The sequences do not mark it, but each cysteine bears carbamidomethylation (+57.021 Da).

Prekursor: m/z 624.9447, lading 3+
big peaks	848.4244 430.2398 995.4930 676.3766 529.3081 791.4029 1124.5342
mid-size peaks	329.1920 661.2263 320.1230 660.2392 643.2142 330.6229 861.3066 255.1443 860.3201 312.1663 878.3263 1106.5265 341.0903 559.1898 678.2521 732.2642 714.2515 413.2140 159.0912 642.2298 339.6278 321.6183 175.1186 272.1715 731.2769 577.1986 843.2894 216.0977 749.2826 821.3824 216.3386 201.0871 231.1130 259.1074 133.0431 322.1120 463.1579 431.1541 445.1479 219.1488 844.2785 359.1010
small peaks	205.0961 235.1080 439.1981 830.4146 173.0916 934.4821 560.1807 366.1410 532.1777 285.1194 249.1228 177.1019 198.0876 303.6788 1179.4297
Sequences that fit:
1. QSCSNTAEFGDFVTGPR (prob. 0.99)
Mods: only the fixed ones
Theoretical neutral mass: 1871.8108 Da
Matched intensity: 80%
Bonds covered: 14 of 16
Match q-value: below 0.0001
Protein: Ketol-acid reductoisomerase (NADP(+)) (ilvC, Q8DW43)
Species: Streptococcus mutans
Observed mass: 1871.812 Da
Assigned peaks:
y8	848.4244
y4	430.2398
y9	995.4930
y6	676.3766
y5	529.3081
y7	791.4029
y10	1124.5342
y3	329.1920
b6-NH3	661.2263
internal FGD	320.1230
b6-H2O	660.2392
b8-NH3	861.3066
y2-NH3	255.1443
b8-H2O	860.3201
y3-NH3	312.1663
b8	878.3263
y10-H2O	1106.5265
b5-H2O	559.1898
b6	678.2521
b7-NH3	732.2642
y4-NH3	413.2140
y1	175.1186
y2	272.1715
b7-H2O	731.2769
b5	577.1986
b2	216.0977
b7	749.2826
internal AE	201.0871
Imm-C(cam)	133.0431
b4	463.1579
b4-H2O	445.1479
b3-NH3	359.1010
internal FG	205.0961
y8-H2O	830.4146
internal TA	173.0916
b5-NH3	560.1807
internal FG-CO	177.1019
b2-H2O	198.0876
b11-H2O	1179.4297

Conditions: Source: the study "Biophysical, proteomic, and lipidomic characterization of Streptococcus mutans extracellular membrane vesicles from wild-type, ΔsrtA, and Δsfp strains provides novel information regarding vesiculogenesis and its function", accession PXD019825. The sample originates from Streptococcus mutans serotype C. Conditions of this sample: material: cytoplasmic membrane; medium: Terleckyj defined medium; genotype: wild type. Enzyme used for proteolysis: trypsin. Source instrument: Q Exactive HF.